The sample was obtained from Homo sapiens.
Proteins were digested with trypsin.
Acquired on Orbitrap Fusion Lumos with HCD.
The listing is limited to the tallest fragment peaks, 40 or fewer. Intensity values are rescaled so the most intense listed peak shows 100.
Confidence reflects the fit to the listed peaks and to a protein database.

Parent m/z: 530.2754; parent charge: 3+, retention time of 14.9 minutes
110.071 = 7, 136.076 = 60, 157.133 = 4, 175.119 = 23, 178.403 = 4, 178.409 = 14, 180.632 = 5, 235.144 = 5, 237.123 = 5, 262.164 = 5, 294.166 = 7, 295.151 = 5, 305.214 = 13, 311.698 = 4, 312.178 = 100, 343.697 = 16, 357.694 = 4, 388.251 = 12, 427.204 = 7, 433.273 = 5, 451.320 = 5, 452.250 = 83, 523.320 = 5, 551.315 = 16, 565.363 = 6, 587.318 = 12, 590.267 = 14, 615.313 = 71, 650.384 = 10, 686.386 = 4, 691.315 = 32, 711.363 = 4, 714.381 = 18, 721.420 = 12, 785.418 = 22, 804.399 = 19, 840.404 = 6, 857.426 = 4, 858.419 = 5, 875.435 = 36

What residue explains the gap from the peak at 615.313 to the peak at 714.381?
The interval measures 99.068 and matches valine (V), residue mass 99.068.

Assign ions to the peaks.
175.119 y(1); 312.178 y(2); 427.204 y(3); 590.267 y(4); 691.315 y(5); 804.399 y(6); 875.435 y(7); 452.250 b(1); 615.313 b(2); 714.381 b(3); 785.418 b(4); 294.166 y(2)-H2O; 295.151 y(2)-NH3; 857.426 y(7)-H2O; 551.315 b(2)-CH4SO; 650.384 b(3)-CH4SO; 721.420 b(4)-CH4SO; 587.318 a(2); 686.386 a(3); 110.071 immonium H; 136.076 immonium Y; 305.214 whole tag

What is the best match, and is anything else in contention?
* (+304.21)-M(+15.99)YVALTYDHR - 99%

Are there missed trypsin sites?
No.